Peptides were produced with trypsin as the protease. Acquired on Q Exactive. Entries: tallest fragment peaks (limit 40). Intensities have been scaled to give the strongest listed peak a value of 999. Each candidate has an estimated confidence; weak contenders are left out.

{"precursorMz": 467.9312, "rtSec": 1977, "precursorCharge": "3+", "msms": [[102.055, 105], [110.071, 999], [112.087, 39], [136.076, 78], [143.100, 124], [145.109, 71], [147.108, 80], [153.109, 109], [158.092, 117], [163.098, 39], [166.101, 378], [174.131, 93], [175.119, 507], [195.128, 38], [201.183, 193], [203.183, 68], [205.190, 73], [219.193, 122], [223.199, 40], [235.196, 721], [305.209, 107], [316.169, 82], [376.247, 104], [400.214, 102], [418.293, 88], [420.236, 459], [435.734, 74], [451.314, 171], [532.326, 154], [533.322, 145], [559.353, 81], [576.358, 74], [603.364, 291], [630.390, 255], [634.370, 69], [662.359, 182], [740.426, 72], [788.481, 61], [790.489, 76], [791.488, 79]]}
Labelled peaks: 102.055 is immonium E | 110.071 is immonium H | 112.087 is immonium R-17 | 158.092 is y1-17 | 175.119 is y1 | 305.209 is cleaved tag | 316.169 is internal AML | 400.214 is b4^2 | 420.236 is b1 | 435.734 is b5^2 | 532.326 is y4 | 533.322 is b2 | 603.364 is y5 | 634.370 is a3 | 662.359 is b3 | 740.426 is y6
Candidate peptides: {"[iTRAQ8plex]-DLEHAMLLR": "near certain"}
PTMs: an iTRAQ 8-plex tag on the N-terminus; Molecular formula: C54[13C]7H104N17[15N]O17S; Mass error: -2.5 ppm; Matched intensity: 52%